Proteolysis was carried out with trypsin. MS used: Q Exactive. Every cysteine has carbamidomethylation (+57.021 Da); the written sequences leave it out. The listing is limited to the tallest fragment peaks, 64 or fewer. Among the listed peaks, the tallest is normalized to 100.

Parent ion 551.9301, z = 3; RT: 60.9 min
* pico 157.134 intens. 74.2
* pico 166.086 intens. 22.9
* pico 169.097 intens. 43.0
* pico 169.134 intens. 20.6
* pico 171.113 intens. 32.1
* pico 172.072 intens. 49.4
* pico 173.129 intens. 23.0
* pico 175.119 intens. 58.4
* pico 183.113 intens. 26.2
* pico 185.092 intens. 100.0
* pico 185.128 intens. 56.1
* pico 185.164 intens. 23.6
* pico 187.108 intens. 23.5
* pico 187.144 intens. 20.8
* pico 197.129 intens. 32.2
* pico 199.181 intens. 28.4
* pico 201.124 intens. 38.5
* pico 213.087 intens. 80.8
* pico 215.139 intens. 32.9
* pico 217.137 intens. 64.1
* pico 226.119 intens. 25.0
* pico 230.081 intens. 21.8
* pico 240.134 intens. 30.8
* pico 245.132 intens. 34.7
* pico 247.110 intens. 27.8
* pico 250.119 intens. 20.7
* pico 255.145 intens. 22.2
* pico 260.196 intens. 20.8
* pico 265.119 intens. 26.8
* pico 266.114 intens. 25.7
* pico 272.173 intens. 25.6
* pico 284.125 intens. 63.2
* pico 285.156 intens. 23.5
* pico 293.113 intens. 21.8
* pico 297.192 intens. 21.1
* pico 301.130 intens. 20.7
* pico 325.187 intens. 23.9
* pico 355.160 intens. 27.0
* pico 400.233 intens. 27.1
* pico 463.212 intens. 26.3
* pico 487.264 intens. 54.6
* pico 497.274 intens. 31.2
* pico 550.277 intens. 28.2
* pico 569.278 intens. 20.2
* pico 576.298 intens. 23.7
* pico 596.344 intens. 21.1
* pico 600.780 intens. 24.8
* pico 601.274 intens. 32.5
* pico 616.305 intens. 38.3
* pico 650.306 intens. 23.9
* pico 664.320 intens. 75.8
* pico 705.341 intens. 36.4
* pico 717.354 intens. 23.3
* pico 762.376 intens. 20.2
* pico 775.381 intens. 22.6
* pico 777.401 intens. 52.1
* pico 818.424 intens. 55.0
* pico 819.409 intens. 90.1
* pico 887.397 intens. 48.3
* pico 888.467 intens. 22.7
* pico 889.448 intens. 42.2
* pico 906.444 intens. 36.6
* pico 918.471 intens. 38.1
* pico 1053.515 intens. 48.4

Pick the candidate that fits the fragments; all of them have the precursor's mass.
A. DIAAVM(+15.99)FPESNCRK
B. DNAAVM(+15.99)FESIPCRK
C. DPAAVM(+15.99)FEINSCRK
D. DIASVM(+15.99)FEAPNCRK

The answer is C. Ion matches (b and y): 1 for A, 2 for B, 11 for C and 0 for D.

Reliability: confident
Ions assigned: a2 (185.092), b2 (213.087), int(PAA) (240.134), b3-H2O (266.114), b3 (284.125), b4 (355.160), y4 (550.277), y9++ (600.780), b6 (601.274), y10++ (650.306), y5 (664.320), y6 (777.401), y7 (906.444), y8 (1053.515)